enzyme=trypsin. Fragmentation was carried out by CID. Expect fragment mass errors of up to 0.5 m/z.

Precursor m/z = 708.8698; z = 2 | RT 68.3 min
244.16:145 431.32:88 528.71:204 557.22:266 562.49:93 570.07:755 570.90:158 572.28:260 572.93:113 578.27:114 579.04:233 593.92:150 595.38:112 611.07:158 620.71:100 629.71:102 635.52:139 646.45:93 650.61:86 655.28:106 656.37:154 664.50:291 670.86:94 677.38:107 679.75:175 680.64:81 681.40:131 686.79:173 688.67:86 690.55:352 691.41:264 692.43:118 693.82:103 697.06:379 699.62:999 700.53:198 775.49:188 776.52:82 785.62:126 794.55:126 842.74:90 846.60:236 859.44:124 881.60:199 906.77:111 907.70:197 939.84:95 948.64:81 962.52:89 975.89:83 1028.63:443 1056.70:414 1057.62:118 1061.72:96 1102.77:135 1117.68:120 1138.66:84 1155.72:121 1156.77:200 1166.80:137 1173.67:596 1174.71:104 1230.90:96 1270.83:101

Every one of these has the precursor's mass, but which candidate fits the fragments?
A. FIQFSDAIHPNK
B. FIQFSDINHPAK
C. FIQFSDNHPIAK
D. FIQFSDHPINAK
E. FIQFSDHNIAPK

FIQFSDHNIAPK, candidate E.

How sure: 0.99
Peak identities:
* 244.16 = y_2
* 570.07 = y_10-H2O++
* 595.38 = a_5
* 635.52 = y_11++
* 699.62 = p-H2O++
* 794.55 = y_7
* 881.60 = y_8
* 1028.63 = y_9
* 1102.77 = b_9
* 1138.66 = y_10-H2O
* 1155.72 = b_10-H2O
* 1156.77 = y_10
* 1173.67 = b_10
* 1174.71 = b_10 isotope
* 1270.83 = b_11